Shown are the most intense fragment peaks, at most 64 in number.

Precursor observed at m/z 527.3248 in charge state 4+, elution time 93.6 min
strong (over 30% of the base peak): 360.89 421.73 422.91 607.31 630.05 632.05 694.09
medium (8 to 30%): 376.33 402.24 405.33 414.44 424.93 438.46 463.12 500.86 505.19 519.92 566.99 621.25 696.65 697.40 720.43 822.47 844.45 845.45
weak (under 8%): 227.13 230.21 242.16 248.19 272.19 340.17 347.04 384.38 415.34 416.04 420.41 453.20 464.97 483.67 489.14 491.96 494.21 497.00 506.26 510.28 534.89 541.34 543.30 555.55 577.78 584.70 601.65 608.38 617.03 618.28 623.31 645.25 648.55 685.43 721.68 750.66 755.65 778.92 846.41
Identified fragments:
360.89,b4 2+
376.33,y1
422.91,y5 2+
424.93,b5 2+
453.20,b6 2+
463.12,y8 3+
494.21,b2
500.86,y9 3+
505.19,y2
506.26,y2 iso1
607.31,b3
608.38,b3 iso1
618.28,y3
630.05,y7 2+
632.05,b7 2+
694.09,y8 2+
720.43,b4
844.45,y5
845.45,y5 iso1
Proposed peptide: [TMT6plex]-TYILQGK[TMT6plex]PELEK[TMT6plex]
Assignment confidence: 99%
Explained intensity: 60%
Organism: Paratrimastix pyriformis

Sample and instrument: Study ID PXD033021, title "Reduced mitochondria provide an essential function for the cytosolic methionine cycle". The biological material was derived from Paratrimastix pyriformis. Sample conditions: material: cells; tmt channels: differential centrifugation subcellular fractions (LOPIT). The peptides result from digestion with trypsin. Recorded with CID fragmentation (instrument: Orbitrap Fusion). Fragment m/z values are accurate only to about 0.5.